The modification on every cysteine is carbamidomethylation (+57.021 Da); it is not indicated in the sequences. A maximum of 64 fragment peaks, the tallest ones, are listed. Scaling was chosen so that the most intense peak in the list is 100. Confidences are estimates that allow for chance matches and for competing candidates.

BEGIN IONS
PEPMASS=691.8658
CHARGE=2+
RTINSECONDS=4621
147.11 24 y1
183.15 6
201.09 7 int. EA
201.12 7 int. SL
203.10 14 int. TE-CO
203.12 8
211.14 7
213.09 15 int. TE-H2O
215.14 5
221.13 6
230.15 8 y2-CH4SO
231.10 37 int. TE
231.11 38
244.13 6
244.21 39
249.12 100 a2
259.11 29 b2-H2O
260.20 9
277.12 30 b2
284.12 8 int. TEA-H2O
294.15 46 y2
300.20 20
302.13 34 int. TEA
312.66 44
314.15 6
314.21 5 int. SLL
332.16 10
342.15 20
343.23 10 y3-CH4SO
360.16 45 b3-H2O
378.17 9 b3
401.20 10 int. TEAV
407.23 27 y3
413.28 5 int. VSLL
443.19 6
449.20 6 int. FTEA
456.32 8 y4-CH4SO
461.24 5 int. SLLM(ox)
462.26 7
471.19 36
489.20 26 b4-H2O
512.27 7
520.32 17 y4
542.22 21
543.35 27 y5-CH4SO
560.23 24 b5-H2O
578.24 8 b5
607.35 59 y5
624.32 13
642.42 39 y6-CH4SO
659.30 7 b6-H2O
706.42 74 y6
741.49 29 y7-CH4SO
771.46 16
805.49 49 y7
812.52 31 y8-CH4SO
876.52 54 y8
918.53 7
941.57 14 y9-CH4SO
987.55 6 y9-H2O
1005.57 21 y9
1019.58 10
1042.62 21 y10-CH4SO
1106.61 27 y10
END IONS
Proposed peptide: EFTEAVVSLLM(ox)K (prob. 0.99)
Chemical formula: C62H103N13O20S; Error: +0.5 ppm; Matched intensity: 75%; Order taken from the database: E1-F2

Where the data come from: organism=Entamoeba histolytica HM-1:IMSS. Sample conditions: strain: HM-1:IMSS; material: trophozoites; genotype: empty vector (pEhEx-HA mock); treatment: DSP crosslinking; medium: BIS medium; extract: anti-HA co-immunoprecipitation eluate. Cleavage enzyme: trypsin. The measurements were made on Orbitrap Fusion Lumos.